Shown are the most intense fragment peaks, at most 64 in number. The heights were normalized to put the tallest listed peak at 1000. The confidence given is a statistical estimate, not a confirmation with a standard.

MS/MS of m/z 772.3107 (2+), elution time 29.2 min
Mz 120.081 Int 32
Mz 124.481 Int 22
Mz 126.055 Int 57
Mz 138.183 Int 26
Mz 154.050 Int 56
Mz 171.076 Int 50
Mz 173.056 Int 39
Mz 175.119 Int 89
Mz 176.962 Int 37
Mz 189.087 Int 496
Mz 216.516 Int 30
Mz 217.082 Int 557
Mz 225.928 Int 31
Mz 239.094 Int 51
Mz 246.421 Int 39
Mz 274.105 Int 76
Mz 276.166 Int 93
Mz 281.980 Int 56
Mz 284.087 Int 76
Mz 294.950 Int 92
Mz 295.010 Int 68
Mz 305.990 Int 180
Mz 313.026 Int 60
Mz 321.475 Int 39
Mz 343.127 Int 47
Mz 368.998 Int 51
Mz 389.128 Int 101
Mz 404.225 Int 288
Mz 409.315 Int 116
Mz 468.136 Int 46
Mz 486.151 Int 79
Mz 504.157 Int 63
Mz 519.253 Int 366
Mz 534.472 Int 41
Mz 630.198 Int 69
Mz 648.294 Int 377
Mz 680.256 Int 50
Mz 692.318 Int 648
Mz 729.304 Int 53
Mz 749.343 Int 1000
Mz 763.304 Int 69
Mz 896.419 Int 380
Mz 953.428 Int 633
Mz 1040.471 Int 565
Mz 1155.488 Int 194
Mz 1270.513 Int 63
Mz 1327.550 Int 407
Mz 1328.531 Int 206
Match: SEGDDSGFTEDQTR
Match confidence: 99%
PTMs: none
Formula: C60H90N18O30
Monoisotopic mass: 1542.6070 Da
Explained intensity: 73%
Source protein: Serine-rich coiled-coil domain-containing protein 1 (CCSER1, Q9C0I3)
Residues: 157-170
Annotated peaks: {"y6": 749.343, "y8": 953.428, "y9": 1040.471, "b2": 217.082, "a2": 189.087, "y12": 1327.550, "y7": 896.419, "y5": 648.294, "y4": 519.253, "y3": 404.225, "y10": 1155.488, "b4": 389.128, "y2": 276.166, "y1": 175.119, "b5-H2O": 486.151, "b3": 274.105, "b7-H2O": 630.198, "prec-H2O²⁺": 763.304, "y11": 1270.513, "b5": 504.157, "GD internal": 173.056, "imm F": 120.081}

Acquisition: Species: Homo sapiens. Cleavage enzyme: trypsin. Method used for fragmentation: HCD.